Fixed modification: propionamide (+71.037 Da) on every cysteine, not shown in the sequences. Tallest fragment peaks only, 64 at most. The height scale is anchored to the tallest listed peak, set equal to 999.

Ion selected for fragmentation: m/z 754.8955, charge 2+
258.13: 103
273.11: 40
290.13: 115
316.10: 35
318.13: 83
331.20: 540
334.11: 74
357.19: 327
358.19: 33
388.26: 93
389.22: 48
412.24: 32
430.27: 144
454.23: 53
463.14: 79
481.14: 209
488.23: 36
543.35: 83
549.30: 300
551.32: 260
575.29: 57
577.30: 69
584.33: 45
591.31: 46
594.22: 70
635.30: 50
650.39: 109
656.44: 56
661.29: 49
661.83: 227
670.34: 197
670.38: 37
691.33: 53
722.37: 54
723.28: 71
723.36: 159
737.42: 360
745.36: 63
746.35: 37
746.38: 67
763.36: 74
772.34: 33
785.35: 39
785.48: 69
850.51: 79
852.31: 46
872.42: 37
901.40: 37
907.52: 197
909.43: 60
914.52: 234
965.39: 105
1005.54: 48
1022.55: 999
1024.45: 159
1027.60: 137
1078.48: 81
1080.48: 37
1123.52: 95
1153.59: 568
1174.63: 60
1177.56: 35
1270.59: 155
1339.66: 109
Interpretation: VAWMNGLSVYQIK
Reliability: 99%
Elemental formula: C70H109N17O18S
Monoisotopic mass: 1507.7857 Da
Precursor error: -6.1 ppm
Share of listed intensity explained: 19%
Bonds covered: 8 of 12
Organism: Homo sapiens
Precursor neutral mass: 1507.776 Da
Termini: one end was not made by the enzyme
Order not shown by the fragments: V1-W3, Q11-K13
Fragment ions:
y3+ 388.26
y4+ 551.32
y5+ 650.39
y6+ 737.42
y7+ 850.51
y8+ 907.52
b3+ 357.19
b4+ 488.23
p-NH3++ 746.38

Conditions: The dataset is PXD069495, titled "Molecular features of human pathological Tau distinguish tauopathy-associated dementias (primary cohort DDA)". Species: Homo sapiens. Sample details: material: cerebral cortex; clinical group: chronic traumatic encephalopathy; extract: sarkosyl-insoluble fraction. Protease for the digest: trypsin. Run on timsTOF Pro.